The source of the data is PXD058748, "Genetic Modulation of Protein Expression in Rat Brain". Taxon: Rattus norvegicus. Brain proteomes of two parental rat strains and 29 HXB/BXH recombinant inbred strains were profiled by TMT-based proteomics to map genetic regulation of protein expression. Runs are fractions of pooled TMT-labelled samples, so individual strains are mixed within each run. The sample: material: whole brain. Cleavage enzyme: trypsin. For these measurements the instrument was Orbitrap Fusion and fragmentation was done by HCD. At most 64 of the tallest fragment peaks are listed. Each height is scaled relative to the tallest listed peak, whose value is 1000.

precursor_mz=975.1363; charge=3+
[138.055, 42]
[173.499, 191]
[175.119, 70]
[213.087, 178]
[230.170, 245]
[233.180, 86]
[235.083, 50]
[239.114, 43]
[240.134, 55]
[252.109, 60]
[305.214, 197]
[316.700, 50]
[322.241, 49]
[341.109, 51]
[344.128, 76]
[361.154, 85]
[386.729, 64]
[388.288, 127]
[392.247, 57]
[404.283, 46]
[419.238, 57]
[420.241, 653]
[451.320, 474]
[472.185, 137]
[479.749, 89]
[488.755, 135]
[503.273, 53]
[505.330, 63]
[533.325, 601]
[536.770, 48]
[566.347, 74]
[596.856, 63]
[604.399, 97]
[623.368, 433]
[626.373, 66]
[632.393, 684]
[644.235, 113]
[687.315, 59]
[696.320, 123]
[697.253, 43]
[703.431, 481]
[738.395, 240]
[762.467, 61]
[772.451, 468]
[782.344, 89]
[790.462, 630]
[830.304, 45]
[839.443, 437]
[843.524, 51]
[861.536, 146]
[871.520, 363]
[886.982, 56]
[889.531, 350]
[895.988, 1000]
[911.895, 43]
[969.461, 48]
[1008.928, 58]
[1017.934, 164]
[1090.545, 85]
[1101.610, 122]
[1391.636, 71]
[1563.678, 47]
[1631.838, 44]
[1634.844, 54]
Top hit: (+304.21)-DLVASVPDMQGDGEDNHTDGDK(+304.21)
Probability correct: 99%
Could also be: -
Precursor mass error: +2.5 ppm | Explained intensity: 75% | Bond coverage: 16 of 21 | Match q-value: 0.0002 | Precursor neutral mass: 2922.387 Da
Marked peaks: 451.320 [y1] | 566.347 [y2] | 623.368 [y3] | 738.395 [y4] | 839.443 [y5] | 488.755 [y6²⁺] | 1090.545 [y7] | 1391.636 [y10] | 696.320 [y10²⁺] | 1563.678 [y12] | 782.344 [y12²⁺] | 911.895 [y14²⁺] | 1017.934 [y16²⁺] | 420.241 [b1] | 533.325 [b2] | 632.393 [b3] | 703.431 [b4] | 790.462 [b5] | 889.531 [b6] | 1101.610 [b8] | 479.749 [y6-H2O²⁺] | 536.770 [y7-H2O²⁺] | 687.315 [y10-H2O²⁺] | 1008.928 [y16-H2O²⁺] | 772.451 [b5-H2O] | 871.520 [b6-H2O] | 392.247 [a1] | 505.330 [a2] | 604.399 [a3] | 762.467 [a5] | 861.536 [a6] | 969.461 [precursor-NH3³⁺] | 213.087 [internal-PD] | 239.114 [internal-HT] | 252.109 [internal-NH] | 344.128 [internal-PDM] | 472.185 [internal-PDMQ] | 644.235 [internal-PDMQGD] | 305.214 [tag ion]